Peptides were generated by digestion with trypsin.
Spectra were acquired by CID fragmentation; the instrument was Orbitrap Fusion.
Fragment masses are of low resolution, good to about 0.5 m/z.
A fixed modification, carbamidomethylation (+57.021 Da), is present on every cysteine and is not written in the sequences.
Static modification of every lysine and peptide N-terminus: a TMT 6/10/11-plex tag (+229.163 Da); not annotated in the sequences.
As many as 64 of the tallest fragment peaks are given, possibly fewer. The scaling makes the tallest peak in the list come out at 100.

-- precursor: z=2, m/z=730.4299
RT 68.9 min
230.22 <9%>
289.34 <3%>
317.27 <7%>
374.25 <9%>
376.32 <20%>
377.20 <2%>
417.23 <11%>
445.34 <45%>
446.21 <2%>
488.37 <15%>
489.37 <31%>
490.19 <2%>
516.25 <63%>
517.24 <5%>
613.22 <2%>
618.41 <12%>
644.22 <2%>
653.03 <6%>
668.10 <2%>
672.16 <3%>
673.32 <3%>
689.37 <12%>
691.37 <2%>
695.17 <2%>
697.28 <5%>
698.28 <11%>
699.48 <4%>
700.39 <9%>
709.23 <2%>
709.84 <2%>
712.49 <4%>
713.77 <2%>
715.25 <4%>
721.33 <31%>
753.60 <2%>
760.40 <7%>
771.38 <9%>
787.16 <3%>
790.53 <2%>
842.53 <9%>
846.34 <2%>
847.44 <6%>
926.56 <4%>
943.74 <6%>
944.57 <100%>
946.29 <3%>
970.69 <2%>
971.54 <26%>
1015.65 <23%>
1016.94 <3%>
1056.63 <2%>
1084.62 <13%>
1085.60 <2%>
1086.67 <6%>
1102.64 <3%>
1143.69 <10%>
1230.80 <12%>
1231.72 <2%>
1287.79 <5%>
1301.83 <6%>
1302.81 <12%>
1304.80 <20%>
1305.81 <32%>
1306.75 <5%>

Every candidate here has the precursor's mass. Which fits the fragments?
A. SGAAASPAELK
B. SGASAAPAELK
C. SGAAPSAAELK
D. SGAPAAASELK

Answer: C (SGAAPSAAELK).

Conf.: very strong
Fragment annotation: 376.32: y1, 489.37: y2, 618.41: y3, 689.37: y4, 760.40: y5, 847.44: y6, 944.57: y7, 1015.65: y8, 1086.67: y9, 1143.69: y10, 317.27: b1, 374.25: b2, 445.34: b3, 516.25: b4, 700.39: b6, 771.38: b7, 842.53: b8, 971.54: b9, 1084.62: b10, 926.56: y7-H2O, 289.34: a1, 417.23: a3, 488.37: a4, 721.33: precursor-H2O 2+, 377.20: y1 13C, 446.21: b3 13C, 490.19: y2 13C, 517.24: b4 13C, 1085.60: b10 13C